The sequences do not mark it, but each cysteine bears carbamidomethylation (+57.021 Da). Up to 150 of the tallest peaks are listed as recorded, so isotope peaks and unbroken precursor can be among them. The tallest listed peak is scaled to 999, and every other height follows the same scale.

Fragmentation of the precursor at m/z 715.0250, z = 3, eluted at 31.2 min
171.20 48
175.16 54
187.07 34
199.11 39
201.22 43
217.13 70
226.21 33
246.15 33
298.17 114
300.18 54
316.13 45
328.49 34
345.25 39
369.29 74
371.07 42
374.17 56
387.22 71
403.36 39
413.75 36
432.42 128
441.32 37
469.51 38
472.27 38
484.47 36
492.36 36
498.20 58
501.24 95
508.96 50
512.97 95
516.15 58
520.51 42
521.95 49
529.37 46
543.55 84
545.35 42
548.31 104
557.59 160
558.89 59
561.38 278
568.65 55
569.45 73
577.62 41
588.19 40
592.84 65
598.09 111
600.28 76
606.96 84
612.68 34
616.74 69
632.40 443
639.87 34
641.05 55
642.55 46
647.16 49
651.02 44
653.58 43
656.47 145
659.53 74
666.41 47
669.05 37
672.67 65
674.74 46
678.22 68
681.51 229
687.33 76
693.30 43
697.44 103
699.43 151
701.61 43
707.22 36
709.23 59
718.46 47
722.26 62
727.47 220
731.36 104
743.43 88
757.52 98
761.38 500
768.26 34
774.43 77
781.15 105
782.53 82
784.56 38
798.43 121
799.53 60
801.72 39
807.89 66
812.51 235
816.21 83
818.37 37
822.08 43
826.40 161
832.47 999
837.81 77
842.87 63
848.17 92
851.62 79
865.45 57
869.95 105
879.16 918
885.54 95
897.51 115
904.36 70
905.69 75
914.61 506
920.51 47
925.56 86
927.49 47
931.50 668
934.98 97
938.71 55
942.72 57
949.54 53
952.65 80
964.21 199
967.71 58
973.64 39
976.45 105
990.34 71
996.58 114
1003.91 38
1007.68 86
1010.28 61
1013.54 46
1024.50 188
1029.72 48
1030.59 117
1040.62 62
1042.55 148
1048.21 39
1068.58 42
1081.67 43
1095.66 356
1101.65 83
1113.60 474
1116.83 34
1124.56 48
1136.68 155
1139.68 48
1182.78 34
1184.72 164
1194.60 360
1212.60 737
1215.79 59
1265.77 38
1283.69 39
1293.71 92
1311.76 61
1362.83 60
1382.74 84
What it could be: {"ESVAPARTDDAVVAEAESVAR": "99%"}
PTMs: none; Elemental formula: C88H147N27O35; Theoretical neutral mass: 2142.0553 Da; Share of listed intensity explained: 53%; Cleavages seen: 17 of 20; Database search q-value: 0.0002; Order not shown by the fragments: P5-T8
Identified fragments: y1 at 175.16, b2-18 at 199.11, b2 at 217.13, y2 at 246.15, b3-18 at 298.17, b3 at 316.13, y3 at 345.25, b4 at 387.22, y4 at 432.42, b10-18(2+) at 512.97, b11(2+) at 557.59, y5 at 561.38, b12-18(2+) at 598.09, b12(2+) at 606.96, y6 at 632.40, b13(2+) at 656.47, y7-18 at 743.43, y7 at 761.38, b8 at 812.51, y8 at 832.47, y17-18(2+) at 869.95, y17(2+) at 879.16, y18(2+) at 914.61, b9 at 927.49, y9 at 931.50, b19(2+) at 949.54, y19(2+) at 964.21, y20(2+) at 1007.68, b10-18 at 1024.50, y10 at 1030.59, b10 at 1042.55, y11 at 1101.65, b11 at 1113.60, b12-18 at 1194.60, b12 at 1212.60, b13-18 at 1293.71, b13 at 1311.76, b14 at 1382.74

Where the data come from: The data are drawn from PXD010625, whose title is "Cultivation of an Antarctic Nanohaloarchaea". Sample details: run type: fraction series; organism: Candidatus Nanohaloarchaeum antarcticus with Halorubrum lacusprofundi (enrichment co-culture); material: cells (whole cell protein extract); extract: SDS-PAGE gel slice, in-gel trypsin digest; fraction: gel slice 52-95 kDa. Enzyme used for proteolysis: trypsin. MS instrument: Orbitrap Fusion Lumos. Fragments were measured at unit resolution, so match them within 0.5 m/z.